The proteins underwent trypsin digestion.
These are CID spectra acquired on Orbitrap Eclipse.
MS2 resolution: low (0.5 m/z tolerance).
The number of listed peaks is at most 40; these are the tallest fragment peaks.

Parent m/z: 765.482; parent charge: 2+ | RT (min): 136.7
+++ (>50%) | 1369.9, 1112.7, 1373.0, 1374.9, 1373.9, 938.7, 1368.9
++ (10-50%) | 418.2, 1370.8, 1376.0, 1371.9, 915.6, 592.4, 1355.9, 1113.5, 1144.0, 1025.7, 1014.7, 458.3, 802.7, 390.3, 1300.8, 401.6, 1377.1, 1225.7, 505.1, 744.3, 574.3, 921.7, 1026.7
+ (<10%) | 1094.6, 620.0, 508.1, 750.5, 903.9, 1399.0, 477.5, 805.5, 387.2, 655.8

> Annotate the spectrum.
- 387.2: y3
- 390.3: a1
- 418.2: b1
- 477.5: a2
- 574.3: b3-H2O
- 592.4: b3
- 915.6: b6
- 921.7: y8-NH3
- 938.7: y8
- 1014.7: b7
- 1025.7: y9
- 1026.7: y9 iso1
- 1112.7: y10
- 1113.5: y10 iso1
- 1355.9: b10

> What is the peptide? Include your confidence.
[+304.2071]-LSSPLIVEIVR
Match probability: 0.99

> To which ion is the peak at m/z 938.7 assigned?
The m/z 938.7 peak is y8, meaning the last 8 residues (PLIVEIVR), charge 1+.

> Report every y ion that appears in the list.
y3, y8, y9 and y10.

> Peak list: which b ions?
b1, b3, b6, b7 and b10.

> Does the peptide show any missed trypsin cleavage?
None present.